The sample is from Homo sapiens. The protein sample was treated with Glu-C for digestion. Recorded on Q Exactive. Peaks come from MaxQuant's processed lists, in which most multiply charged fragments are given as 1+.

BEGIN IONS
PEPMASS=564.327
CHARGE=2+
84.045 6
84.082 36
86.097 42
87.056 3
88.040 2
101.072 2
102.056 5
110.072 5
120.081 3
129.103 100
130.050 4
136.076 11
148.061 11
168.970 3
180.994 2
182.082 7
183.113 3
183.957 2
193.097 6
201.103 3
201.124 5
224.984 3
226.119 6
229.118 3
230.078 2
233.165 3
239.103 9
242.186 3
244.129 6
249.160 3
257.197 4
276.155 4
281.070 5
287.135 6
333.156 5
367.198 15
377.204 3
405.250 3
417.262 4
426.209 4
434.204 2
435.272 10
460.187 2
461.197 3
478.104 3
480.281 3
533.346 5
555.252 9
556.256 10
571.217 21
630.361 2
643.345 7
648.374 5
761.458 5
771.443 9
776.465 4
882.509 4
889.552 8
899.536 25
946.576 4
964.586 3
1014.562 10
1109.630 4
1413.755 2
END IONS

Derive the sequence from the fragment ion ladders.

Given a precursor m/z of 564.327 and a charge of 2+, the neutral mass equals 1126.639 Da.

y series, C-terminal end first, starting from the mass of water plus a proton (19.018):
y1 182.082: +163.064 = Y
y2 239.103: +57.021 = G
y3 367.198: +128.095 = K
y4 480.281: +113.083 = L/I
y5 643.345: +163.064 = Y
y6 771.443: +128.098 = K
y7 899.536: +128.093 = K
y8 1014.562: +115.026 = D
Subtracting the last y ion from MH+: 113.08 = L/I

b fragments, read from the N-terminus, starting with one proton (1.007):
b2 229.118: +228.111 = perhaps D + L/I, or E + V, or M + P (order unknown)
b? 648.374: +419.256 = a stretch that the mass alone does not identify
b? 761.458: +113.084 = L/I
b? 889.552: +128.094 = K
b? 946.576: +57.024 = G
What is left from the last b ion to MH+ less water: 163.06 = Y

Match = LDKKYIKGY, mass (calc.) = 1126.639 Da. The masses do not tell L from I, so that choice is not read from the ladders.

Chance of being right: 99%
Peak assignments: immonium L/I at 86.097, immonium K-NH3 at 84.082, y7 at 899.536, y3 at 367.198, immonium Y at 136.076, y8 at 1014.562, y2 at 239.103, y6 at 771.443, b7 at 889.552, y1 at 182.082, y5 at 643.345, b5 at 648.374, int. KKYI at 533.346, a2 at 201.124, b6 at 761.458, b8 at 946.576, y7-NH3 at 882.509, b2 at 229.118, y4 at 480.281, int. KYI at 405.250, b5-H2O at 630.361, immonium D at 88.040